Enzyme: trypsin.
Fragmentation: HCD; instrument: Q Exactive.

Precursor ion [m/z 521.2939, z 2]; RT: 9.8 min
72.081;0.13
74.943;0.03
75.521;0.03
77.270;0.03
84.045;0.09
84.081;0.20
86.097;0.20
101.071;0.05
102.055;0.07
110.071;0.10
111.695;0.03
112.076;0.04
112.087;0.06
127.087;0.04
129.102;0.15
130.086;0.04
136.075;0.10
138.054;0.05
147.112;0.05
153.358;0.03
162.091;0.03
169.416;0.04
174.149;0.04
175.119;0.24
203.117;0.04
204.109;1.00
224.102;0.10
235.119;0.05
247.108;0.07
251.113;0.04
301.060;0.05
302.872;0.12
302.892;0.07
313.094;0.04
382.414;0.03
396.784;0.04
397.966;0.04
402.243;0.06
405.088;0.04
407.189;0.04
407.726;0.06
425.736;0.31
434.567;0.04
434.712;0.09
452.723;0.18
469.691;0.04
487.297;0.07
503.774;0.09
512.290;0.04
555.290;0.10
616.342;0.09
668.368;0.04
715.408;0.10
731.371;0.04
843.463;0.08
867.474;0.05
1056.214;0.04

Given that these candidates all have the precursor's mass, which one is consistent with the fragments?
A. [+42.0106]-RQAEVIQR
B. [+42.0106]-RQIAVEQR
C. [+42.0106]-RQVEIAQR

C = [+42.0106]-RQVEIAQR. In terms of matched b and y ions, the counts are 4 for A, 4 for B and 8 for C.

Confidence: fairly high
Marked peaks: 175.119 is y1+, 487.297 is y4+, 616.342 is y5+, 715.408 is y6+, 843.463 is y7+, 555.290 is b4+, 668.368 is b5+, 867.474 is b7+, 512.290 is prec-H2O++, 72.081 is imm V, 84.045 is imm E-H2O, 86.097 is imm L/I, 101.071 is imm Q, 102.055 is imm E, 112.087 is imm R-NH3